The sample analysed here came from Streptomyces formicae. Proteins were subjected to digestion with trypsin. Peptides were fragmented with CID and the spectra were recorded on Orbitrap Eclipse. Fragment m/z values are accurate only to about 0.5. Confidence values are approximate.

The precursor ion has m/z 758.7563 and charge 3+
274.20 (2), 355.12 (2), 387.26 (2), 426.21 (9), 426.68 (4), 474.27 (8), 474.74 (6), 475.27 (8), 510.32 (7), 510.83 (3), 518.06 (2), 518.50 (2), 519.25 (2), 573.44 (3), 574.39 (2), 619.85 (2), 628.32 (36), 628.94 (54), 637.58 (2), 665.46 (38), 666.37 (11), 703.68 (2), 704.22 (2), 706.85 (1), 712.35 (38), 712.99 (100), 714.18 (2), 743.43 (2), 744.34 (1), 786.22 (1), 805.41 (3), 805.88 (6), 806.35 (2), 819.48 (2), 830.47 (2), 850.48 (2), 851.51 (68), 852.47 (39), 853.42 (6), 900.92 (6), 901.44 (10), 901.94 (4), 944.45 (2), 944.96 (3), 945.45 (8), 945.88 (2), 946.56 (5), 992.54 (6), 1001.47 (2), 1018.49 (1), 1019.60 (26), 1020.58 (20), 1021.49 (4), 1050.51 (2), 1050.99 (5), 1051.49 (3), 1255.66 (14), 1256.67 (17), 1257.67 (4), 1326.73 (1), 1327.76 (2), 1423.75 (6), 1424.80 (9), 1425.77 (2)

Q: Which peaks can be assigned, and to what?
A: y2 +VR (274.20), y3 +L (387.26), y4 +S (474.27), y5 +V (573.44), y7 +GL (743.43), y8 +S (830.47), y9 +D (945.45), y12 +PNV (1255.66), y12(2+) (628.32), y13 +A (1326.73), y14 +P (1423.75), y14(2+) (712.35), y15(2+) +W (805.41), b4(2+) (426.21), b6 +PA (1019.60), b6(2+) (510.32), b14(2+) (901.44), b15(2+) +S (944.96), b9(2+) or b3 (665.46), b4 or b13(2+) (851.51), y7 iso1 (744.34), b6 iso1 (1020.58)

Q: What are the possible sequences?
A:
1) [+304.2071]-NVFWPAPNVDSGLVSLVR | 0.99

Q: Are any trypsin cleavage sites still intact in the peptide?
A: There are none.

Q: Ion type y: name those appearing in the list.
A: y2, y3, y4, y5, y7, y8, y9, y12, y13, y14 and y15.